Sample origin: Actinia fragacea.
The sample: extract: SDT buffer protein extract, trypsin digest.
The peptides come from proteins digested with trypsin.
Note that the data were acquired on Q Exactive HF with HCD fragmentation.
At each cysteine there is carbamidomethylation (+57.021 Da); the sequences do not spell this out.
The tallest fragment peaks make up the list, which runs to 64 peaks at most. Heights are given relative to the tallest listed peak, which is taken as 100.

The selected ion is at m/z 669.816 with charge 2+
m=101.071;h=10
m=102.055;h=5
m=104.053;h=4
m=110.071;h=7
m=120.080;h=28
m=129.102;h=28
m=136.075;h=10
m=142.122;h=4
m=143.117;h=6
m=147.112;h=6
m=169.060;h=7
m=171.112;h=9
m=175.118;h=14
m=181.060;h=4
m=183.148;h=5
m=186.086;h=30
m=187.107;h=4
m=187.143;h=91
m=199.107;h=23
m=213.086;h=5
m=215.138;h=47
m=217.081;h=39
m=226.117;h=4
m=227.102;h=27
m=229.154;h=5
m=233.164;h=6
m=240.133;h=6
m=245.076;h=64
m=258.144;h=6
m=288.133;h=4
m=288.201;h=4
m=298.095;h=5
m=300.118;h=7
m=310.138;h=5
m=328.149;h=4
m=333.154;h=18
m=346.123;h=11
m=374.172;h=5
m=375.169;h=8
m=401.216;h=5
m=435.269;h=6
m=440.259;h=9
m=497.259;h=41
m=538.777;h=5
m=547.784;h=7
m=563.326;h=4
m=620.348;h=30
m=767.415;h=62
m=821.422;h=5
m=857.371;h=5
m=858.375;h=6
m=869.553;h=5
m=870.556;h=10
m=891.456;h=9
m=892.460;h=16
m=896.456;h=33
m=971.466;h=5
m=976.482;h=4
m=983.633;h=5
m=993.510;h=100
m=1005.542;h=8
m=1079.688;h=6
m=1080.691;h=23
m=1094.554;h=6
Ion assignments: Q immonium = 101.071; E immonium = 102.055; F immonium = 120.080; internal TP-28 = 171.112; y1 = 175.118; internal GQ = 186.086; internal TP = 199.107; a2 = 217.081; internal PE = 227.102; b2 = 245.076; y2 = 288.201; internal ETP-18 = 310.138; internal ETP = 328.149; internal FGQ = 333.154; b3 = 346.123; internal PEF = 374.172; y3 = 435.269; y8^2 = 497.259; y9-18^2 = 538.777; y9^2 = 547.784; y4 = 563.326; y5 = 620.348; y6 = 767.415; y7 = 896.456; y8-17 = 976.482; y8 = 993.510; y9 = 1094.554
Candidates:
- DETPEFGQFLR (almost certain)
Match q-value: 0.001
Protein: ATP synthase subunit b (LOC116289909, A0A6P8HAR8)
Observed mass: 1337.617 Da
Order taken from the database: D1-E2